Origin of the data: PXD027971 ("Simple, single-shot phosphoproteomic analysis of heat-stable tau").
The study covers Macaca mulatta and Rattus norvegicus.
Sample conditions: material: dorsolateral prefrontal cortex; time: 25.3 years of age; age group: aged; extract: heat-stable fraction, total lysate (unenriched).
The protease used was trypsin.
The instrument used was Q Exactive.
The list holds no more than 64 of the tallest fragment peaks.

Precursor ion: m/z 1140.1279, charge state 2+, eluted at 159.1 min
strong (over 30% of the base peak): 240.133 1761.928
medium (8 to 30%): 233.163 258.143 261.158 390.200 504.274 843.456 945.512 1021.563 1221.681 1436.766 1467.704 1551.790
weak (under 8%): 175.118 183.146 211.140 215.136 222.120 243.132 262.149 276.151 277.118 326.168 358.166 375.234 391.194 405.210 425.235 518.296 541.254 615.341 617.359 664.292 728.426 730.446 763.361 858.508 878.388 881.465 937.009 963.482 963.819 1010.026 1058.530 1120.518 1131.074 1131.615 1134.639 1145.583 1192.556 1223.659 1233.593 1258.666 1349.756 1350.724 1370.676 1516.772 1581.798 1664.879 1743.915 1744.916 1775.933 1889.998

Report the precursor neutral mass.
The expression (m/z − 1.00728) × 2 evaluates to 2278.241 Da.

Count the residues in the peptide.
The peptide has 19 residues.

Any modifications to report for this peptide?
No reportable modification.

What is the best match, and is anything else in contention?
LFEKPLDSQSIYQLIEISR, probability 0.90

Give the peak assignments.
175.118 is y1+, 262.149 is y2+, 375.234 is y3+, 504.274 is y4+, 617.359 is y5+, 730.446 is y6+, 858.508 is y7+, 1021.563 is y8+, 1134.639 is y9+, 1221.681 is y10+, 1436.766 is y12+, 1551.790 is y13+, 1664.879 is y14+, 1761.928 is y15+, 881.465 is y15++, 1889.998 is y16+, 945.512 is y16++, 1010.026 is y17++, 261.158 is b2+, 390.200 is b3+, 518.296 is b4+, 615.341 is b5+, 728.426 is b6+, 843.456 is b7+, 1058.530 is b9+, 1145.583 is b10+, 1258.666 is b11+, 1775.933 is b15+, 1743.915 is y15-H2O+, 1744.916 is y15-NH3+, 937.009 is y16-NH3++, 233.163 is a2+, 1131.615 is p-NH3++, 215.136 is int IE-CO, 240.133 is int EK-H2O, 243.132 is int IE, 258.143 is int EK, 277.118 is int FE, 326.168 is int PLD, 405.210 is int FEK, 541.254 is int PLDSQ

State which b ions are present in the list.
b2, b3, b4, b5, b6, b7, b9, b10, b11 and b15.

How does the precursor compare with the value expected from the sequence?
The calculated m/z equals 1140.1177; accordingly, the error equals +8.9 ppm.

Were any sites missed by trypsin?
No site was missed.